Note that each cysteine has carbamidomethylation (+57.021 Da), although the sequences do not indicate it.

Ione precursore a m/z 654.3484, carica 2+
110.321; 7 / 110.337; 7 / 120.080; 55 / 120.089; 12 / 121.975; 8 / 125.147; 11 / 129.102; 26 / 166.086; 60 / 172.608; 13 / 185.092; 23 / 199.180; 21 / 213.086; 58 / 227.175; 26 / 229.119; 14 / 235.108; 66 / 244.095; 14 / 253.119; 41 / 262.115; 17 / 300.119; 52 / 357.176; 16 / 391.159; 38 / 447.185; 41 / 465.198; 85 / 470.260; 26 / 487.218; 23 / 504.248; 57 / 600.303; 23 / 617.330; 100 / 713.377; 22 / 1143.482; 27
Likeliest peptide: IIFNEIIPDSF
Assignment confidence: 99%
Formula: C63H94N12O18
Calculated monoisotopic mass: 1306.6809 Da
Backbone bonds with an ion: 5 of 10
Neutral mass: 1306.682 Da
Cleavage: one end was not made by the enzyme
Order not fixed by the main ion series: F3-E5, P8-D9
Peaks accounted for: imm F at 120.080, y1 at 166.086, int(PD-28) at 185.092, a2 at 199.180, int(PD) at 213.086, b2 at 227.175, y2-18 at 235.108, int(NE) at 244.095, y2 at 253.119, int(PDS) at 300.119, int(NEI) at 357.176, int(FNE) at 391.159, y4-18 at 447.185, y4 at 465.198, int(NEII) at 470.260, int(IFNE) at 504.248, b5-17 at 600.303, b5 at 617.330

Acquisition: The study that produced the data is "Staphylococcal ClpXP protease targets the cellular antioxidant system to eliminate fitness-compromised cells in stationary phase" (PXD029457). The sample originates from Staphylococcus aureus. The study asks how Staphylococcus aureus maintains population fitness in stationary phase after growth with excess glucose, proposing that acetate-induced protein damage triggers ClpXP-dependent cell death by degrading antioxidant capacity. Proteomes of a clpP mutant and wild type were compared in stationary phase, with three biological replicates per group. enzyme=trypsin. Data acquired on Orbitrap Fusion Lumos.